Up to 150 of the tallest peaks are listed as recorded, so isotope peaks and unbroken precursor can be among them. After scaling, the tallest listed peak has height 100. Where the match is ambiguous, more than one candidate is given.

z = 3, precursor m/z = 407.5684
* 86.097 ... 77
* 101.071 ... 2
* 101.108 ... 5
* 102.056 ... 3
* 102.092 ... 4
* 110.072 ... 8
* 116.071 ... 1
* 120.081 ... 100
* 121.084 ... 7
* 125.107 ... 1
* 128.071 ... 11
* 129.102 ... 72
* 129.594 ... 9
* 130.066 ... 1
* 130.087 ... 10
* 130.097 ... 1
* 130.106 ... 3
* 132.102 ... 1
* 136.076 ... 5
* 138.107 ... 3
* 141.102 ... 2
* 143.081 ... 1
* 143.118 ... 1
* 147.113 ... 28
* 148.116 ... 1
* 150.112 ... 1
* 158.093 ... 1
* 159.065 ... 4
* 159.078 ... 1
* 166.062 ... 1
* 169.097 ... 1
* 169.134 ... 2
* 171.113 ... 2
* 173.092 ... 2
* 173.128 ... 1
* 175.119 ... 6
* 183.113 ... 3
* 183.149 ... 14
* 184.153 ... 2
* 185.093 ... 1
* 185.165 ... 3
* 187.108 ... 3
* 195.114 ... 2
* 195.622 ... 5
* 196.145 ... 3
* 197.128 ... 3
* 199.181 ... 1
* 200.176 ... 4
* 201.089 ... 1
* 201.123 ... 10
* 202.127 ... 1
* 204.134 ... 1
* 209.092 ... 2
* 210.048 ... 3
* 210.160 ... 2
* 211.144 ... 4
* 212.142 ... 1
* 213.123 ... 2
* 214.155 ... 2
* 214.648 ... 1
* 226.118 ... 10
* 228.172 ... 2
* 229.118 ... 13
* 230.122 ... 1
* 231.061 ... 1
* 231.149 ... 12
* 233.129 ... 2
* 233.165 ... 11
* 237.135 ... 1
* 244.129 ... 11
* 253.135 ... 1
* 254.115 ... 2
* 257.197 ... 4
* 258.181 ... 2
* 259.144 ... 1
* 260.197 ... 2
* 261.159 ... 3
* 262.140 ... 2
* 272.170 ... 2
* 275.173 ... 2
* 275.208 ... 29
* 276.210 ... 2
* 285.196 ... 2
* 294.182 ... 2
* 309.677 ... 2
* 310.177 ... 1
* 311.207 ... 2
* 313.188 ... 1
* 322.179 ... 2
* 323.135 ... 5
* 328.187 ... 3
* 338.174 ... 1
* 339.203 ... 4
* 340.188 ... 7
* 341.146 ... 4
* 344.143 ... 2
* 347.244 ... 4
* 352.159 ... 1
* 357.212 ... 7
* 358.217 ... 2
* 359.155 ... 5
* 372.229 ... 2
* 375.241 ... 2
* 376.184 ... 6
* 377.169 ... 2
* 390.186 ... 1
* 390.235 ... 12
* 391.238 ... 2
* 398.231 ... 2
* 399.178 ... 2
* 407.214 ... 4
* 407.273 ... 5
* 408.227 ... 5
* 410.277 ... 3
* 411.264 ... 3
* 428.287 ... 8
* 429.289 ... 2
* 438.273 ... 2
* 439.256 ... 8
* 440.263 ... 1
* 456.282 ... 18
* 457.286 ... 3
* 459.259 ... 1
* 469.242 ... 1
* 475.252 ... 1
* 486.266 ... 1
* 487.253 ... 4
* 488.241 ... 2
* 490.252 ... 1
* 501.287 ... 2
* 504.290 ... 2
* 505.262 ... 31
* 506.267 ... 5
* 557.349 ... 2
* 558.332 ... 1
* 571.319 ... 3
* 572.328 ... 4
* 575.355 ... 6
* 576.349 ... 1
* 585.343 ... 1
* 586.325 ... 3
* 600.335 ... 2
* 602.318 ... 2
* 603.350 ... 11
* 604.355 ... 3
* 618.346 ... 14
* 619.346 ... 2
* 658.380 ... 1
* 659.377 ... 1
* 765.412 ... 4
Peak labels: y1 +K at 147.11, y2 +K at 275.21, y2^2+ at 138.11, y3 +D at 390.24, y3^2+ at 195.62, y4 +D at 505.26, y4^2+ at 253.14, y5 +I at 618.35, y5^2+ at 309.68, y6 +F at 765.41, b2 +KV at 228.17, b3 +E at 357.21, b4 +V at 456.28, b5 +F at 603.35, y1-18 at 129.10, y1-17 at 130.09, y2-18 at 257.20, y2-17 at 258.18, y2-17^2+ at 129.59, y3-17^2+ at 187.11, y4-18 at 487.25, y4-18^2+ at 244.13, y5-18 at 600.34, b2-18 at 210.16, b2-17 at 211.14, b3-18 at 339.20, b3-17 at 340.19, b4-18 at 438.27, b4-17 at 439.26, b5-18 at 585.34, b5-17 at 586.33, a1 at 101.11, a2 at 200.18, a4 at 428.29, a5 at 575.36, int(VE-28) at 201.12, int(VE) at 229.12, int(DD) at 231.06, int(FI-28) at 233.17, int(FI) at 261.16, int(VEV-18) at 310.18, int(VEV) at 328.19, int(IDD) at 344.14, int(DDK) at 359.16, int(EVF) at 376.18, int(VEVF) at 475.25, imm. L/I at 86.10, imm. E at 102.06, imm. F at 120.08, imm. F iso1 at 121.08, y2-17^2+ iso1 at 130.10, y1 iso1 at 148.12, int(VE-28) iso1 at 202.13, int(VE) iso1 at 230.12, y2 iso1 at 276.21, b3 iso1 at 358.22, y3 iso1 at 391.24, a4 iso1 at 429.29, b4-17 iso1 at 440.26, b4 iso1 at 457.29, y4 iso1 at 506.27, b5 iso1 at 604.36, y5 iso1 at 619.35
Top candidate: KVEVFIDDKK
Confidence in the match: confident
PTMs: none | Elemental formula: C56H93N13O17 | Precursor mass error: +1.7 ppm | Backbone bonds with an ion: 8 of 9 | Order not fixed by the main ion series: K1-V2

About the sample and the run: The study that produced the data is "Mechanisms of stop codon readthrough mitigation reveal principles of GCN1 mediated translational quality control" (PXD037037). Organisms in this study: Caenorhabditis elegans and Homo sapiens. The digesting enzyme was trypsin. MS2 spectra: HCD, acquired on Q Exactive HF.